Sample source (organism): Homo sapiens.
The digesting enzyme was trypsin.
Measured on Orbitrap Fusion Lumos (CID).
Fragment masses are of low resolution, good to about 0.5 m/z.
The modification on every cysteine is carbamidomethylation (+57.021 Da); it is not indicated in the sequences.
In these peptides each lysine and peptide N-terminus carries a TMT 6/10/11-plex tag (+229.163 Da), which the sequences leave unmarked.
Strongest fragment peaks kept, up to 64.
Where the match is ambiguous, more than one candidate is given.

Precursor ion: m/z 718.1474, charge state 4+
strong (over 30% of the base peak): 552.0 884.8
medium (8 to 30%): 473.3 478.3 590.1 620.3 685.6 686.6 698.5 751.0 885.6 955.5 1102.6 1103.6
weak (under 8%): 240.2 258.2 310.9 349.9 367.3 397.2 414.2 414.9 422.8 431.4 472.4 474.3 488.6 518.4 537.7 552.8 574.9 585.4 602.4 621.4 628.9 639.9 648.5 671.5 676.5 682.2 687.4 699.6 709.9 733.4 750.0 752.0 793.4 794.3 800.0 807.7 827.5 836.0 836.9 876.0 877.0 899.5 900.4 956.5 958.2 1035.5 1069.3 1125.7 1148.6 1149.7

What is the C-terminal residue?
Lysine, symbol K.

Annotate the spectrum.
473.3  y2 +PK
620.3  y3 +M[Oxidation]
310.9  y3++
367.3  y4++ +I
686.6  y9++
751.0  y10++ +E
807.7  y11++ +I
836.0  y12++ +G
884.8  y13++ +P
958.2  y14++ +F
585.4  b3 +NQL
698.5  b4 +I
827.5  b5 +E
955.5  b6 +Q
478.3  b6++
1102.6  b7 +F
552.0  b7++
685.6  b10++ +PGI
750.0  b11++ +E
1069.3  b16++
474.3  y2 isotope
621.4  y3 isotope
699.6  b4 isotope
956.5  b6 isotope
1103.6  b7 isotope

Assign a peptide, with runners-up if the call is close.
* NQLIEQFPGIEPWLNQIM[Oxidation]PK: 99%